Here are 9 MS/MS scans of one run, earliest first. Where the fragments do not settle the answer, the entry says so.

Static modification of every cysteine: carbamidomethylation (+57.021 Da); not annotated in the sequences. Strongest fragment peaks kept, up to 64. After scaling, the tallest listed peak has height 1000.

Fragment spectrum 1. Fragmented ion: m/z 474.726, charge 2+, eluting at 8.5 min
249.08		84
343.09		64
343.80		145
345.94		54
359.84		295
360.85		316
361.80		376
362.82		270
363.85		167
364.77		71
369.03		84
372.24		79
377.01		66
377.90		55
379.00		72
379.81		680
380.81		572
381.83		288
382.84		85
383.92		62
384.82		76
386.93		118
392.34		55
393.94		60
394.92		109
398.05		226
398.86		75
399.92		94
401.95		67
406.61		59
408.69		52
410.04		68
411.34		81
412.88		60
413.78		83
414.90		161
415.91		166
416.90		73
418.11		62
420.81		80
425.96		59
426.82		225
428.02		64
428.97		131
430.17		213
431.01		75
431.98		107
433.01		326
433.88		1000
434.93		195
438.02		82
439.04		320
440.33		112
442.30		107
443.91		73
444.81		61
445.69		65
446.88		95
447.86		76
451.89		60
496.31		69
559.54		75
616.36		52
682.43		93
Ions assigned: none
Candidate peptides: no confident match

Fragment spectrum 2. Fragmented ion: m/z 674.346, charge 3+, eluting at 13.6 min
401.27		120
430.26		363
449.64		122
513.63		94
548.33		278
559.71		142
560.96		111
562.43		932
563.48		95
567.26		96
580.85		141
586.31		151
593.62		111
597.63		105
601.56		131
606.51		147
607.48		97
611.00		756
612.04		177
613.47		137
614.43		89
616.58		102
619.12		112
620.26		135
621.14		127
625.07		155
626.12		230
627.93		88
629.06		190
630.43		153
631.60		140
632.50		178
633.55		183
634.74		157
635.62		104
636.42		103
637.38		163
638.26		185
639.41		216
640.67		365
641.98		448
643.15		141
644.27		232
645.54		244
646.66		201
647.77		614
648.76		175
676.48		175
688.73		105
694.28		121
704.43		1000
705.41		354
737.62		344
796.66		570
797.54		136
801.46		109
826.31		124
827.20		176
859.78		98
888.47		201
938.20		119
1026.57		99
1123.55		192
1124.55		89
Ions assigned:
b6	704.43
y11 2+	562.43
y12 2+	611.00
b15 2+	796.66
y4	430.26
b6 iso1	705.41
y11	1123.55
b7 2+	401.27
b18 2+	938.20
b12 2+	619.12
b7	801.46
y10	1026.57
b5	567.26
y11 iso1	1124.55
Candidate peptides:
- RKGPQHPPPPSGPEEPGEK - 0.99
Theoretical neutral mass: 2020.0126 Da | Matched intensity: 36% | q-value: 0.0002 | Protein's organism: Homo sapiens

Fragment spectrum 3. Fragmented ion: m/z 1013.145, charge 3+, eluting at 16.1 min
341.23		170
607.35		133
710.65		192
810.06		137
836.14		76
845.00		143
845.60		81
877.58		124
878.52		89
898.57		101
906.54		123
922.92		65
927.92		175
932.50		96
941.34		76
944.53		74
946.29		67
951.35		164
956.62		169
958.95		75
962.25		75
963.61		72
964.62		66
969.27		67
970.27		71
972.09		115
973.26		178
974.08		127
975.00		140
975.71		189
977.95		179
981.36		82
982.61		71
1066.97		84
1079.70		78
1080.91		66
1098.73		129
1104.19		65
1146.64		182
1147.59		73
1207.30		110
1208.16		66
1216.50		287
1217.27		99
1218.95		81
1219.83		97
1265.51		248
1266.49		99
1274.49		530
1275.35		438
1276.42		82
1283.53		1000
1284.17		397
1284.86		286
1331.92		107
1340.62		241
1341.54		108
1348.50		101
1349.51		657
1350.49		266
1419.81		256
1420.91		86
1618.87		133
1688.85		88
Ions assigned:
y26 2+	1283.53
b14 or b28 2+	1349.51
y26-H2O 2+ or y26-NH3 2+	1274.49
b27 2+	1284.17
b26 2+	1216.50
y14	1419.81
y14 2+	710.65
y3	341.23
y29 3+	951.35
y17 2+	845.00
y30 3+	975.00
b17 2+	810.06
y5	607.35
b17	1618.87
y8	906.54
b26-H2O 2+	1207.30
y27 3+	898.57
b29 3+	932.50
y17	1688.85
y14 iso1	1420.91
b23 2+	1066.97
y17-H2O 2+	836.14
b21 2+	958.95
Candidate peptides:
- DAASKPSGEGSFSKPGDGGSPSKPSDHEPPK - 0.90
Theoretical neutral mass: 3036.4061 Da | Matched intensity: 50% | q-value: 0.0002 | Protein's organism: Homo sapiens

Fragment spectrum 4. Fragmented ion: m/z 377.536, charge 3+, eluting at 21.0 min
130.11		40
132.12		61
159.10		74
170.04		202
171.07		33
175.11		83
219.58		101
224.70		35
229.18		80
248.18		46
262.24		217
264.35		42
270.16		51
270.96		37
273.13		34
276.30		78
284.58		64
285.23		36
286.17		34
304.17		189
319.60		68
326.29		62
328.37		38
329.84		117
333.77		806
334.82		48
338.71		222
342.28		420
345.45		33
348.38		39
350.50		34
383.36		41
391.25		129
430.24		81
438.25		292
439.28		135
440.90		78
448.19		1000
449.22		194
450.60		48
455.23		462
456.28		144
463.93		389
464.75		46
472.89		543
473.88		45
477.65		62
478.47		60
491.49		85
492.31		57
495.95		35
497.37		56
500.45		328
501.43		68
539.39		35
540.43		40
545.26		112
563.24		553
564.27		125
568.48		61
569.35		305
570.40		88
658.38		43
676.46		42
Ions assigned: none
Candidate peptides: unidentified

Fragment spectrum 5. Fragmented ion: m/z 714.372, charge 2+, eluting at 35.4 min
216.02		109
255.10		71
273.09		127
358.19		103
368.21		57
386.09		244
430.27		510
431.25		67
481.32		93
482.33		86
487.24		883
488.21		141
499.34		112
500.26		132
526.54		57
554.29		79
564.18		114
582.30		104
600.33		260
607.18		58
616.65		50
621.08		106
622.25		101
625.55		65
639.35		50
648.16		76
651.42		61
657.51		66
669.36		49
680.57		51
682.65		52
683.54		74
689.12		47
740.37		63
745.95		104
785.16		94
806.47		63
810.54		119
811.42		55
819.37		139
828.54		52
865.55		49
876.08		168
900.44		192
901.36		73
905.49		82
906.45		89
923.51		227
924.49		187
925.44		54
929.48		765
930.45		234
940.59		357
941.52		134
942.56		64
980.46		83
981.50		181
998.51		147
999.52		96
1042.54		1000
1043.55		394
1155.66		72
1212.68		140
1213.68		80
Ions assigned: none
Candidate peptides: none found

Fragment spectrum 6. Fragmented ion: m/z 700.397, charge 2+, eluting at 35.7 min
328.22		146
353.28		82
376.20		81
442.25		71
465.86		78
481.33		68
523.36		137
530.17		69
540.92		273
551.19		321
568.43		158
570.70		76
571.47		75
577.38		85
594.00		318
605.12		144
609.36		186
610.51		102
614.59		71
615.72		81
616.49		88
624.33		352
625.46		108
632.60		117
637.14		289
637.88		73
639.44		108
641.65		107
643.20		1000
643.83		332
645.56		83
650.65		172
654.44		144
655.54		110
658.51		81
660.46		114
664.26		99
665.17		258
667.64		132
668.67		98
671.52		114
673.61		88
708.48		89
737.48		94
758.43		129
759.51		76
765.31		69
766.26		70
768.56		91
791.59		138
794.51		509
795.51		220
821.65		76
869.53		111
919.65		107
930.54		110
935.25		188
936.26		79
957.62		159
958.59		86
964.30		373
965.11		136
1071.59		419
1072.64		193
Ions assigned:
y9	1071.59
b6-H2O	624.33
y11 2+	665.17
y9 iso1	1072.64
y6	758.43
b6-H2O iso1	625.46
b7-H2O	737.48
y5	645.56
y6 iso1	759.51
b4	442.25
y10 2+	614.59
Candidate peptides:
- ATRLAELQEQLK - 0.30

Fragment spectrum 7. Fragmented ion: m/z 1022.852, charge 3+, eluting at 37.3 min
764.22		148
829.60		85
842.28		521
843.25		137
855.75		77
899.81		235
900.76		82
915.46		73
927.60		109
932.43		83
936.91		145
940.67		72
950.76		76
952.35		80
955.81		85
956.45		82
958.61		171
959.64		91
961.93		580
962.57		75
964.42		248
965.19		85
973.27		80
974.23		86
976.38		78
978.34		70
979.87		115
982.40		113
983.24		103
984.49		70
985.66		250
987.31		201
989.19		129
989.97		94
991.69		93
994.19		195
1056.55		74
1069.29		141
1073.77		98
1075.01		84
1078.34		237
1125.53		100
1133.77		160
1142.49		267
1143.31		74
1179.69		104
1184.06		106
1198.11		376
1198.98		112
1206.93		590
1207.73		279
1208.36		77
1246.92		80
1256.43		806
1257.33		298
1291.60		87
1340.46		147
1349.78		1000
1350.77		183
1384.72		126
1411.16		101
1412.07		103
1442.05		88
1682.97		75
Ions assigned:
y22 2+	1256.43
y21 2+	1206.93
y25 3+	961.93
y15 2+	842.28
y20 2+	1142.49
y17 2+	964.42
y19 2+	1078.34
y16 2+ or y23 3+	899.81
y9	958.61
y14 2+	764.22
b12	1384.72
b25 2+	1411.16
y10	1073.77
y9 iso1	959.64
y25 2+	1442.05
y8	829.60
y15	1682.97
y10-NH3	1056.55
y9-H2O	940.67
Candidate peptides:
- LAGQWVEQEVEDRPEVKDENAGVLEVK - 0.99
Theoretical neutral mass: 3065.5306 Da | Matched intensity: 42% | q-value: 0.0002 | Protein's organism: Homo sapiens

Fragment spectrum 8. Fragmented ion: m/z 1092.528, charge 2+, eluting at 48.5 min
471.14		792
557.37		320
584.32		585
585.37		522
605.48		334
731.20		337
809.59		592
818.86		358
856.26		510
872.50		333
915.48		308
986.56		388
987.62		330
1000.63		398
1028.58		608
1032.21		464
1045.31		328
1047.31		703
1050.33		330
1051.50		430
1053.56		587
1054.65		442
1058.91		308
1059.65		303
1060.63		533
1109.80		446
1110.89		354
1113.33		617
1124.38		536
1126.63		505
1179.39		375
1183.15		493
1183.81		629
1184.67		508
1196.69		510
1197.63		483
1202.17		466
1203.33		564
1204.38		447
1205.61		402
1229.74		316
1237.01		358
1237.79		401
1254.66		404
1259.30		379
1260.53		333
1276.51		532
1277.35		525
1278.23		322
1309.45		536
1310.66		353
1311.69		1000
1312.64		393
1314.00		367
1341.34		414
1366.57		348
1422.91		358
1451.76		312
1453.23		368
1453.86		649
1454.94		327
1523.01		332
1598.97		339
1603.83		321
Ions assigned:
b7	584.32
y10	1000.63
Candidate peptides:
- GPAAGTEEASELAEVPAAAGETR - 0.85
Theoretical neutral mass: 2183.0342 Da | Matched intensity: 3% | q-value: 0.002 | Protein's organism: Homo sapiens

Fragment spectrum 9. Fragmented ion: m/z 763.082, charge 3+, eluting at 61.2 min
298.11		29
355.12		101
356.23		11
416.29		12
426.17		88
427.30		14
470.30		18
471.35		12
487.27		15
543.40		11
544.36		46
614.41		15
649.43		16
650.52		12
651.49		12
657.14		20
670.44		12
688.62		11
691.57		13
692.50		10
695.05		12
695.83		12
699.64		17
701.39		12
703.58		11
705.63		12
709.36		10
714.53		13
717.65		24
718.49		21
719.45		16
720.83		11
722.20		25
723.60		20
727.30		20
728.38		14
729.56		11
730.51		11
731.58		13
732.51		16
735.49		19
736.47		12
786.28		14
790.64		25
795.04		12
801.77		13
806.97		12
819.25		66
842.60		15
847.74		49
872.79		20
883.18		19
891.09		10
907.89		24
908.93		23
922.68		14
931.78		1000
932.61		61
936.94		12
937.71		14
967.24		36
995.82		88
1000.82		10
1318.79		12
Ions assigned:
y20 2+	931.78
b4	355.12
b5	426.17
y22 2+	995.82
y18 2+	847.74
y6	544.36
y21 2+	967.24
b3	298.11
y16 2+	790.64
b5 iso1	427.30
b4 iso1	356.23
Candidate peptides:
- [+42.0106]-ALAGAPAGGPCAPALEALLGAGALR - 0.90
Theoretical neutral mass: 2286.2154 Da | Matched intensity: 63% | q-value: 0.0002 | Protein's organism: Homo sapiens

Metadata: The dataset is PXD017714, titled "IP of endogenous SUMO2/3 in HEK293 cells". Species sampled: Homo sapiens. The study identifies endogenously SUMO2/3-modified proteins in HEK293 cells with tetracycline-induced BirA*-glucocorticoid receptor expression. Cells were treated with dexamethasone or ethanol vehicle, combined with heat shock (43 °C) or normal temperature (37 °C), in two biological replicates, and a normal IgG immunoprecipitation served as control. Digestion was done with trypsin. Acquisition details: instrument LTQ Orbitrap Elite, fragmentation CID. Expect fragment mass errors of up to 0.5 m/z.